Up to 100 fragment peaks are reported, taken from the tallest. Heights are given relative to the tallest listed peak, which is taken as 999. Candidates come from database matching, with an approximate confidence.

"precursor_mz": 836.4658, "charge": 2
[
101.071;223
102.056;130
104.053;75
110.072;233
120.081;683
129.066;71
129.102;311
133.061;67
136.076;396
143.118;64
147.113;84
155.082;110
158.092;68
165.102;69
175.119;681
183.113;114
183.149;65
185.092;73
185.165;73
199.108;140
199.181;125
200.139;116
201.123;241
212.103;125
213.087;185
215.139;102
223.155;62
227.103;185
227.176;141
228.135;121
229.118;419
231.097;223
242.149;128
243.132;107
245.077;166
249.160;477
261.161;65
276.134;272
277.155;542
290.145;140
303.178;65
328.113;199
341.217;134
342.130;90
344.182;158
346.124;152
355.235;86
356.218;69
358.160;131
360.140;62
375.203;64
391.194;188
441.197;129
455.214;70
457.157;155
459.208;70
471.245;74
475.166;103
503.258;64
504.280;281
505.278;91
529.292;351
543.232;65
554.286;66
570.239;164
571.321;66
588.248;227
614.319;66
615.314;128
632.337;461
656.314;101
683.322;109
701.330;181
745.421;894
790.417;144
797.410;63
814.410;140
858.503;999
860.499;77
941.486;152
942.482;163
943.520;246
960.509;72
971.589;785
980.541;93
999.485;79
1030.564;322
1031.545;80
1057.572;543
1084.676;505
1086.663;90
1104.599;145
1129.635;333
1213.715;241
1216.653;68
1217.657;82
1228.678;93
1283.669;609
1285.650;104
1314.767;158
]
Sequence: LDETELLLLQLTDR 0.99
PTMs: none | Monoisotopic mass: 1670.9091 Da | Precursor mass error: +4.8 ppm | Intensity explained: 44% | Stretches of unproven order: L1-D2
Labelled peaks:
858.503  y7
745.421  y6
971.589  y8
175.119  y1
1084.676  y9
632.337  y5
229.118  b2
504.280  y4
201.123  a2
1213.715  y10
588.248  b5
101.071  immonium Q
328.113  DET-H2O internal
391.194  y3
701.330  b6
570.239  b5-H2O
1314.767  y11
344.182  TEL internal
346.124  DET internal
290.145  y2
358.160  b3
102.056  immonium E
441.197  b4-H2O
615.314  y5-NH3
683.322  b6-H2O
475.166  DETE internal
342.130  ETE-H2O internal
355.235  LLQ internal
459.208  b4
356.218  ELL internal
158.092  y1-NH3
614.319  y5-H2O
360.140  ETE internal

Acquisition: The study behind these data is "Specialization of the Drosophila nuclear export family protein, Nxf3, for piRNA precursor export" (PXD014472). The specimen is from Drosophila melanogaster. Conditions of this sample: strain: w1118; material: ovary; genotype: wild type (control); time: 3-5 days old; treatment: Nxf3 immunoprecipitation; extract: anti-Nxf3 immunoprecipitate, on-bead trypsin digest. Cleavage enzyme: trypsin. MS/MS on Q Exactive HF, fragmentation by HCD.